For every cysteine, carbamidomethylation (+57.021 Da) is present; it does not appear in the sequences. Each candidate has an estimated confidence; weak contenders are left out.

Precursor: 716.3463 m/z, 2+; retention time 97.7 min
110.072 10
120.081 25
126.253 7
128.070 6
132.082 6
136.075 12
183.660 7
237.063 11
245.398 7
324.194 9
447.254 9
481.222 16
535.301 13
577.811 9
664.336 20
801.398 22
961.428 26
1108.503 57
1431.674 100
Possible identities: {"[-17.0265]-QVLFCHEAAFAR": 0.90}
PTMs: cyclisation to pyroglutamate on the N-terminus; Elemental formula: C65H94N18O17S; Calculated mass: 1430.6765 Da; Precursor mass error: +1.1 ppm; Share of listed intensity explained: 53%; Bonds covered: 5 of 11; Observed mass: 1430.678 Da; Residues whose order the peaks leave open: Q1-L3, A8-R12
Peak labels: 110.072: imm. H, 120.081: imm. F, 324.194: b3, 481.222: y8^2+, 535.301: y5, 664.336: y6, 801.398: y7, 961.428: y8, 1108.503: y9

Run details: Sample organism: Salmonella enterica subsp. enterica serovar Typhimurium str. 14028S. Conditions of this sample: strain: 14028s (NCTC 12023); genotype: wild type; material: whole cell lysate; treatment: growth temperature 20 °C; medium: LB medium. Digestion protease: trypsin. MS instrument: Q Exactive.